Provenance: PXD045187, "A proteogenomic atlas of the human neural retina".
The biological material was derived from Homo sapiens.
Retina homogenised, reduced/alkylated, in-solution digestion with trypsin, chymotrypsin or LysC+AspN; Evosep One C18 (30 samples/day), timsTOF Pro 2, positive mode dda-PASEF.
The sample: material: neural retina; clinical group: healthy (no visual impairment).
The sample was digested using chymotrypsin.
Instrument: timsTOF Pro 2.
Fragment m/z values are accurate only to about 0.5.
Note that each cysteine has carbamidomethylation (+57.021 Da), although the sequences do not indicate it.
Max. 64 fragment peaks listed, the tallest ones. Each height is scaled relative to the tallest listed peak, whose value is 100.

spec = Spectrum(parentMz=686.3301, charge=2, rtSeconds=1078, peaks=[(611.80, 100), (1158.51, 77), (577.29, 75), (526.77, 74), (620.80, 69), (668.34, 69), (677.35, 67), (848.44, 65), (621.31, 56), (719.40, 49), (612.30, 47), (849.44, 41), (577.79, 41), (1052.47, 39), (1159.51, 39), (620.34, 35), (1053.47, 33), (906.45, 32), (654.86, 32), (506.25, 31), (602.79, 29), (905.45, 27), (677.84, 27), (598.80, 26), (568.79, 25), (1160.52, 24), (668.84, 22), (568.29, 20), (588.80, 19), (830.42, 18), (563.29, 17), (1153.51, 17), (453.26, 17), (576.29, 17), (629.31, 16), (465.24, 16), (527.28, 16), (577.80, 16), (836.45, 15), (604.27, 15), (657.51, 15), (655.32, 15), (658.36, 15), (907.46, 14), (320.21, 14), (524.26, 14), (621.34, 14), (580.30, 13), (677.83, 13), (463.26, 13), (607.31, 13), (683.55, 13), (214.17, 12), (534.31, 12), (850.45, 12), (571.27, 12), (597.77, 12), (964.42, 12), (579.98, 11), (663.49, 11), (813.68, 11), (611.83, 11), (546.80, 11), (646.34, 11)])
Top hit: GRPPPDVEGM(ox)TSL
Certainty: near certain
PTMs: oxidation on M10
Calculated monoisotopic mass: 1370.6500 Da
Intensity explained: 47%
Bond coverage: 9 of 12
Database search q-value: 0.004
Protein match: Serine/arginine-rich splicing factor 2 (SRSF2, Q01130)
Protein's organism: Homo sapiens
Precursor neutral mass: 1370.646 Da
Peak assignments:
1158.51 y11
577.29 b11^2+
526.77 b10^2+
620.80 b12^2+
677.35 precursor-H2O^2+
848.44 b8
719.40 b7
849.44 b8 isotope
1052.47 b10
1159.51 y11 isotope
620.34 b6
1053.47 b10 isotope
506.25 y5-H2O
905.45 b9
830.42 b8-H2O
1153.51 b11
453.26 b9^2+
320.21 y3
524.26 y5
214.17 b2
964.42 y9